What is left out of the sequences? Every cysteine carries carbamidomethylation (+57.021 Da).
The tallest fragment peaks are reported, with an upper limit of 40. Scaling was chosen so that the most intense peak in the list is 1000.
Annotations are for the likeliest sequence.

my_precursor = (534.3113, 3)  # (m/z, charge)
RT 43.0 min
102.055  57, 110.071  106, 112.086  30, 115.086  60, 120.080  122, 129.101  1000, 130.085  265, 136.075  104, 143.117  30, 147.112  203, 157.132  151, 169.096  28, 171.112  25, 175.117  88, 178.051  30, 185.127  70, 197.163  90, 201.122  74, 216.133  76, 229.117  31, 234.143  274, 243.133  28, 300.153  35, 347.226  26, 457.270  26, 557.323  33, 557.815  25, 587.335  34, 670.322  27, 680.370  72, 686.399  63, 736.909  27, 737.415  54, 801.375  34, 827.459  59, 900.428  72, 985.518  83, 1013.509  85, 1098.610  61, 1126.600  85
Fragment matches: 147.112 [y1]; 234.143 [y2]; 347.226 [y3]; 587.335 [y10^2]; 680.370 [y12^2]; 736.909 [y13^2]; 129.101 [y1-18]; 130.085 [y1-17]; 216.133 [y2-18]; 457.270 [y8-18^2]; 300.153 [int(LAD)]; 102.055 [immonium E]; 112.086 [immonium R-17]
Match: KLADLESREVLLSK (good, 90%)
Modified residues: none; Calculated mass: 1599.9196 Da; Protein: Large ribosomal subunit protein uL10 (rplJ, P41103); Organism: Streptomyces coelicolor; Residues whose order the peaks leave open: A3-D4, L5-L11

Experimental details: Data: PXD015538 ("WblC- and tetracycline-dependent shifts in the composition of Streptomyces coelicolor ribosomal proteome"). Material from Streptomyces coelicolor A3(2) was analysed. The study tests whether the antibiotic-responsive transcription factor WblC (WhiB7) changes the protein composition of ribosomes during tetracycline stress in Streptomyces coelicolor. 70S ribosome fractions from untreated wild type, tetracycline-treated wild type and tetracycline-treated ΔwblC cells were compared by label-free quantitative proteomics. Enzyme used for proteolysis: trypsin. Instrument: Q Exactive (fragmentation by HCD).